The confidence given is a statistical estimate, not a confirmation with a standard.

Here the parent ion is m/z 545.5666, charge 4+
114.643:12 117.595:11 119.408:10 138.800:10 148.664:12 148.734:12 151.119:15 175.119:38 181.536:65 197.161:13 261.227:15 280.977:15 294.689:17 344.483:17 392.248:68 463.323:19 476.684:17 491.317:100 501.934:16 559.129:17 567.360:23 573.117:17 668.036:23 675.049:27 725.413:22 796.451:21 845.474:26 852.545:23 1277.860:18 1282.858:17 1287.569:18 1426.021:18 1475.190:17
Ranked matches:
* [TMTpro]-SVPAASGGDK[TMTpro]EAVARR - 0.90
Mods: a TMTpro tag on the N-terminus and a TMTpro tag on K10
Matched intensity: 38%
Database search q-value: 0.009
Source protein: Neurabin-2 (Ppp1r9b, Q6R891)
Species: Mus musculus
Precursor neutral mass: 2178.237 Da
Order not fixed by the main ion series: S6-D9, K10-R15
Assignments:
114.643 12 ?
117.595 11 ?
119.408 10 ?
138.800 10 ?
148.664 12 ?
148.734 12 ?
151.119 15 ?
175.119 38 y1
181.536 65 ?
197.161 13 ?
261.227 15 ?
280.977 15 ?
294.689 17 ?
344.483 17 ?
392.248 68 b1
463.323 19 a2
476.684 17 ?
491.317 100 b2
501.934 16 ?
559.129 17 ?
567.360 23 y7++
573.117 17 ?
668.036 23 ?
675.049 27 ?
725.413 22 y11++
796.451 21 y13++
845.474 26 ?
852.545 23 ?
1277.860 18 ?
1282.858 17 ?
1287.569 18 ?
1426.021 18 ?
1475.190 17 ?

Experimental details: Sampled organism(s): Mus musculus. The proteins had been digested by trypsin. Spectra from Orbitrap Fusion.